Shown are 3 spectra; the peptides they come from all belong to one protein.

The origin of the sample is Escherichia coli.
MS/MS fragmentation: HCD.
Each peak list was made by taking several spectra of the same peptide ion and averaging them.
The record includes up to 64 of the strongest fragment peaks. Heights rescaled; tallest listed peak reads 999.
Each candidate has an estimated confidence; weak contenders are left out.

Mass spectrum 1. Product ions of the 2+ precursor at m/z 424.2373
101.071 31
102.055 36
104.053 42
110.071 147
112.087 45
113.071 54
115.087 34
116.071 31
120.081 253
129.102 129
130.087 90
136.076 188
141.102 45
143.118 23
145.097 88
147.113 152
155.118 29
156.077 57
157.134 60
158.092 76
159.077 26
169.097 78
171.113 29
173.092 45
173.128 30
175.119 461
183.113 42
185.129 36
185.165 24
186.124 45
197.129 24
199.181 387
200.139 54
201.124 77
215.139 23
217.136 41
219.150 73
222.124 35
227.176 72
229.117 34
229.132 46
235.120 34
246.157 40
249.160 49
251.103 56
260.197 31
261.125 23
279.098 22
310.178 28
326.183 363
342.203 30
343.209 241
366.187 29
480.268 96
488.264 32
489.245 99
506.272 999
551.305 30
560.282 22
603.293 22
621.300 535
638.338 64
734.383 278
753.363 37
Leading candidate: ILDYPAR (high, 99%)
Assignments: 506.272: y4 | 621.300: y5 | 175.119: y1 | 199.181: a2 | 326.183: y3-NH3 | 734.383: y6 | 343.209: y3 | 136.076: immonium Y | 489.245: y4-NH3 | 169.097: PA internal | 201.124: LD-CO internal | 158.092: y1-NH3 | 227.176: b2 | 251.103: DY-CO internal | 229.132: y2-NH3 | 112.087: immonium R-NH3 | 141.102: PA-CO internal | 246.157: y2 | 229.117: LD internal | 488.264: y4-H2O | 342.203: b3 | 261.125: YP internal | 279.098: DY internal | 603.293: y5-H2O

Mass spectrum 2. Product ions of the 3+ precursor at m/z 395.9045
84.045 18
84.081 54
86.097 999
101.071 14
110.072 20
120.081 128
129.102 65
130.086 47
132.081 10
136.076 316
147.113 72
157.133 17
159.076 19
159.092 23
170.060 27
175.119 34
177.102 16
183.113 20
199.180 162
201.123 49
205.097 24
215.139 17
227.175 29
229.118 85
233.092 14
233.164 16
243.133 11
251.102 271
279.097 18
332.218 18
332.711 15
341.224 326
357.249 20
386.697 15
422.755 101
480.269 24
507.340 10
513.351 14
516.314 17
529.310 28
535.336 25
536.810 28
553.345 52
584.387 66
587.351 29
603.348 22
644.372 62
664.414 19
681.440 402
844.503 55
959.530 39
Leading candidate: ILDYPARPLK (high, 99%)
Assignments: 86.097: immonium L/I | 681.440: y6 | 341.224: y6++ | 136.076: immonium Y | 251.102: DY-CO internal | 199.180: a2 | 422.755: y7++ | 229.118: LD internal | 147.113: y1 | 584.387: y5 | 129.102: y1-H2O | 844.503: y7 | 84.081: immonium K-NH3 | 201.123: LD-CO internal | 130.086: y1-NH3 | 959.530: y8 | 227.175: b2 | 536.810: y9++ | 535.336: PARPL internal | 480.269: y8++ | 357.249: y3 | 664.414: y6-NH3 | 279.097: DY internal | 332.711: y6-NH3++ | 513.351: y4

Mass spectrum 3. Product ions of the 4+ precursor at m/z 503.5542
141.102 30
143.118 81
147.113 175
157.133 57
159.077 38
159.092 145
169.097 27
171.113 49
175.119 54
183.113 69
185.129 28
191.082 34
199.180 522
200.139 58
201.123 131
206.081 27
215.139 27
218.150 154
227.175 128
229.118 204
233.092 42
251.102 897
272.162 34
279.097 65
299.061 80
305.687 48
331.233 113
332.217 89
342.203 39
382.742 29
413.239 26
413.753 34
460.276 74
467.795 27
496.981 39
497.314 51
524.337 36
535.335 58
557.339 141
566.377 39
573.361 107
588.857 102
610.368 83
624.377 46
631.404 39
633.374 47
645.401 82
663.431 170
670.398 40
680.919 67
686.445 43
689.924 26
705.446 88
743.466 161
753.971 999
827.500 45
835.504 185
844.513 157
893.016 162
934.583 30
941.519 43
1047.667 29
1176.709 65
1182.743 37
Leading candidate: ILDYPARPLKTGLLEIAK (high, 99%)
Assignments: 753.971: y14++ | 251.102: DY-CO internal | 199.180: a2 | 229.118: LD internal | 835.504: y15++ | 147.113: y1 | 663.431: PARPLK internal | 893.016: y16++ | 743.466: y7 | 844.513: y8 | 218.150: y2 | 557.339: y15+++ | 201.123: y2-NH3 | 227.175: b2 | 331.233: y3 | 573.361: y5 | 705.446: y13++ | 143.118: GL-CO internal | 460.276: y4 | 279.097: DY internal | 535.335: PARPL internal | 200.139: y2-H2O | 157.133: IA-CO internal | 497.314: PLKTG internal | 171.113: GL internal | 633.374: y17+++ | 686.445: y6 | 342.203: b3 | 159.077: TG internal | 1182.743: y11 | 413.753: y8-H2O++ | 272.162: TGL internal | 141.102: PA-CO internal | 185.129: IA internal | 169.097: PA internal | 413.239: GLLE internal

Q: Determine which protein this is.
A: Sulfite reductase [NADPH] hemoprotein beta-component (cysI, P17846).

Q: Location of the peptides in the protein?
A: ILDYPAR (367-373), ILDYPARPLK (367-376), ILDYPARPLKTGLLEIAK (367-384).

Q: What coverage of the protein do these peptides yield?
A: Sequence coverage is 3% (18 of 570 residues).